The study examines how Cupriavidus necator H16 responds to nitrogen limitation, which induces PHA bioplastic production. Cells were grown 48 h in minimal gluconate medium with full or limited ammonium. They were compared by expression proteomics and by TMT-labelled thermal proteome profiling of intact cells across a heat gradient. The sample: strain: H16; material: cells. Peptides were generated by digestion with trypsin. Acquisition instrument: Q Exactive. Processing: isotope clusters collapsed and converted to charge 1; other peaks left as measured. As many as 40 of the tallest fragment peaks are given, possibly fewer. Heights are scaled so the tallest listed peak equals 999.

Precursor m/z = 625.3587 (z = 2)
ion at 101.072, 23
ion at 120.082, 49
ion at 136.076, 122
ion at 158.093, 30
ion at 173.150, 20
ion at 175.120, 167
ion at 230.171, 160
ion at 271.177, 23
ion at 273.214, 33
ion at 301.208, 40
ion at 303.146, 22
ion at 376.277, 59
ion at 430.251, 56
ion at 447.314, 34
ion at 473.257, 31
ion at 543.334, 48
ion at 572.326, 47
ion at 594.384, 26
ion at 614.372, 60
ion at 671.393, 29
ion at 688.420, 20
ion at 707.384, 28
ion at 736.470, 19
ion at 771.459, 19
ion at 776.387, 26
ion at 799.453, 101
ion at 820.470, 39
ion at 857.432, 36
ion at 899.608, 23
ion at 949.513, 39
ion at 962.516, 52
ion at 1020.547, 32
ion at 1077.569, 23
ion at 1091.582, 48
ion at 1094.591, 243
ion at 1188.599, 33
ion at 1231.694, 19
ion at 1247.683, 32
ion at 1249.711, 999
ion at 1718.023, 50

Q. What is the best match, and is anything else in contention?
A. (+229.16)-AEIAGQYLR (0.99)

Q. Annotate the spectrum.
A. 175.120 (y1); 707.384 (y6); 820.470 (y7); 949.513 (y8); 301.208 (b1); 430.251 (b2); 543.334 (b3); 614.372 (b4); 671.393 (b5); 799.453 (b6); 962.516 (b7); 158.093 (y1-NH3); 271.177 (y2-NH3); 273.214 (a1); 771.459 (a6); 1249.711 (p); 101.072 (imm Q); 136.076 (imm Y); 230.171 (intact tag)

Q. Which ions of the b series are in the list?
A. b1, b2, b3, b4, b5, b6 and b7.

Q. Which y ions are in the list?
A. y1, y6, y7 and y8.

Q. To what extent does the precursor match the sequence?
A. Error in ppm: -0.1 (calculated m/z 625.3587).

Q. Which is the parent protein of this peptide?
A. Single-stranded DNA-binding protein (ssb, P59927), residues 63 to 71.